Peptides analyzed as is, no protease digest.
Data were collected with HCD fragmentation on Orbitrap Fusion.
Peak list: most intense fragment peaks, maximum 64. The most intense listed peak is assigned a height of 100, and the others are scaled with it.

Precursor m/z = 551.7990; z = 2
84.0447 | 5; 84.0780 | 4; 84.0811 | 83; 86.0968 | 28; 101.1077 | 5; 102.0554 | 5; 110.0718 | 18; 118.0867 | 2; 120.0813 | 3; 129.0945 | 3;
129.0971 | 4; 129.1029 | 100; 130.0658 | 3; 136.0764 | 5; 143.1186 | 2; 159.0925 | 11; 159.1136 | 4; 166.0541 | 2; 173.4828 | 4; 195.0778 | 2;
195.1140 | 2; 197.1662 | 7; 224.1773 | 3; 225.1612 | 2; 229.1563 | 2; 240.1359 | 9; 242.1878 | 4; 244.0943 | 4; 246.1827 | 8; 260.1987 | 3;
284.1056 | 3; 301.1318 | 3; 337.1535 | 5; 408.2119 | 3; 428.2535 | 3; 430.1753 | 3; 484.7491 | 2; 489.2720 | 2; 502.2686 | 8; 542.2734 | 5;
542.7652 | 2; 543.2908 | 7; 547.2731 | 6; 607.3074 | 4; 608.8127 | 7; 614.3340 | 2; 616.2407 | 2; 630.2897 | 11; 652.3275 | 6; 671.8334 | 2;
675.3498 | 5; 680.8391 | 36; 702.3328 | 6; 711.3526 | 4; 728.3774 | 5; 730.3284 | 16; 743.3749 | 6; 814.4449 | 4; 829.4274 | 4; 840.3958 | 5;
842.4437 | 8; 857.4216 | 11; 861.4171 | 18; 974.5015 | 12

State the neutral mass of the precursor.
Subtract 1.00728 from the m/z and multiply the result by 2: 1101.583 Da.

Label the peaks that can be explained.
84.0447: imm. E-H2O | 84.0811: imm. K-NH3 | 86.0968: imm. L/I | 101.1077: a1 | 102.0554: imm. E | 118.0867: y1 | 159.0925: imm. W | 224.1773: b2-H2O | 225.1612: b2-NH3 | 229.1563: y2-NH3 | 242.1878: b2 | 246.1827: y2 | 428.2535: b4 | 430.1753: int EWN | 484.7491: b8-NH3^2 | 489.2720: y4 | 543.2908: precursor-NH3^2 | 614.3340: b5 | 675.3498: y5 | 711.3526: b6-NH3 | 728.3774: b6 | 829.4274: a7 | 840.3958: b7-NH3 | 857.4216: b7 | 861.4171: y7 | 974.5015: y8

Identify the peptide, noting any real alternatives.
1. KLGEWNEKV [firm, 99%]

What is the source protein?
Tumor protein D54 (TPD52L2, O43399), residues 112 to 120.

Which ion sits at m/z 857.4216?
Peak at m/z 857.4216, assigned b7: the first 7 residues (KLGEWNE), charge 1+.